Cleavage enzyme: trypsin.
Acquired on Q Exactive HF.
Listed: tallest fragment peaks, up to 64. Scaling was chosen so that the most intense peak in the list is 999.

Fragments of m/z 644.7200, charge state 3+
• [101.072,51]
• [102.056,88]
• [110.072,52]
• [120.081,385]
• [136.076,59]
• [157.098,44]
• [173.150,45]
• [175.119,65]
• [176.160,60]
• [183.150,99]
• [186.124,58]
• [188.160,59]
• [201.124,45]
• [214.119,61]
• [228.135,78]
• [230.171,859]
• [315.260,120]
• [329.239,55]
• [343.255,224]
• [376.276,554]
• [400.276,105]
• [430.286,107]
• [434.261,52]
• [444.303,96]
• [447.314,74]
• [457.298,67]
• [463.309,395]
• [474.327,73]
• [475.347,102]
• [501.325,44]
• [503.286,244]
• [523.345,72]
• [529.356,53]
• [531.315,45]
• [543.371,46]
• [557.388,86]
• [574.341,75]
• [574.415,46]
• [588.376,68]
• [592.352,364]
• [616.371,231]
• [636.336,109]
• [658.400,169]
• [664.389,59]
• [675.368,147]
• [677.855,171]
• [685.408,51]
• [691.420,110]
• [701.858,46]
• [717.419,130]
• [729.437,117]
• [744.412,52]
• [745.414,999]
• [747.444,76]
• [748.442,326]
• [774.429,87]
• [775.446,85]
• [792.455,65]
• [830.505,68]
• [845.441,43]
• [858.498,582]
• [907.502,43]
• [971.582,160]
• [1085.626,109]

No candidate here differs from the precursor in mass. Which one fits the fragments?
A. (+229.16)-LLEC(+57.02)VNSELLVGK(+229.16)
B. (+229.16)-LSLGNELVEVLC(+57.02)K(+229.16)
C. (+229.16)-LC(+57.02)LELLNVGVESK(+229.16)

It's C: (+229.16)-LC(+57.02)LELLNVGVESK(+229.16). Matched fragment ions of the b and y series: 3 for A, 4 for B and 12 for C.

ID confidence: 90%
Peak labels: 102.056 = imm E, 157.098 = internal-VG, 186.124 = internal-NV-CO, 214.119 = internal-NV, 228.135 = internal-LN, 230.171 = whole tag, 315.260 = a1, 343.255 = b1, 376.276 = y1, 463.309 = y2, 503.286 = b2, 574.341 = y3-H2O, 588.376 = a3, 592.352 = y3, 616.371 = b3, 691.420 = y4, 717.419 = a4, 745.414 = b4, 748.442 = y5, 830.505 = a5, 858.498 = b5, 971.582 = b6, 1085.626 = b7